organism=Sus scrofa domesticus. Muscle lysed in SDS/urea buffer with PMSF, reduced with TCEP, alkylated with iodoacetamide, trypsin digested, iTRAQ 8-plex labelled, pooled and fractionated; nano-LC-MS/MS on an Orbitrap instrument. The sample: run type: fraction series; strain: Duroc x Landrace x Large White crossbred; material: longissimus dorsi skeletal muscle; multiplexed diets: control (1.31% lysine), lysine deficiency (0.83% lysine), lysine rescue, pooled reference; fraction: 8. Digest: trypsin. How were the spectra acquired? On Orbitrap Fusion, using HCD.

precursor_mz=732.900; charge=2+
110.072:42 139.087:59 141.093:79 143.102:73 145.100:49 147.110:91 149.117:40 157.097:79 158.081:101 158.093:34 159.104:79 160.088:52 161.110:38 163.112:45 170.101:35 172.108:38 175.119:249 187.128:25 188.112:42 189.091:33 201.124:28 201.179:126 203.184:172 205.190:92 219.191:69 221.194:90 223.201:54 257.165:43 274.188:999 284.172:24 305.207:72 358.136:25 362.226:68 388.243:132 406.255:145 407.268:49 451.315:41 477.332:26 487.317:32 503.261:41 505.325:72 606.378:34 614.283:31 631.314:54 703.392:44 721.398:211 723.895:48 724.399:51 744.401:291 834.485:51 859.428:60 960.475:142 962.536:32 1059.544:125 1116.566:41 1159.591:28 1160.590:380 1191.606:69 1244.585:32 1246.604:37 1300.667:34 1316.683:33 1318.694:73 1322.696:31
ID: (itraq8)-TVTDIQGGDVR
How sure: 0.99
Also possible: none close
Mods: an iTRAQ 8-plex tag on the N-terminus; Explained intensity: 52%; Cleavages seen: 8 of 10; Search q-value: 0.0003; Precursor neutral mass: 1463.785 Da; Order not shown by the fragments: G7-D9
Ion assignments:
y1-17 158.093
y1 175.119
VT internal 201.124
y2-17 257.165
y2 274.188
QGGD internal 358.136
b1 406.255
a2 477.332
b2-18 487.317
y5 503.261
b2 505.325
b3 606.378
y6-17 614.283
y6 631.314
b4-18 703.392
b4 721.398
precursor-18^2 723.895
precursor-17^2 724.399
y7 744.401
b5 834.485
y8 859.428
y9 960.475
b6 962.536
y10 1059.544
b9 1191.606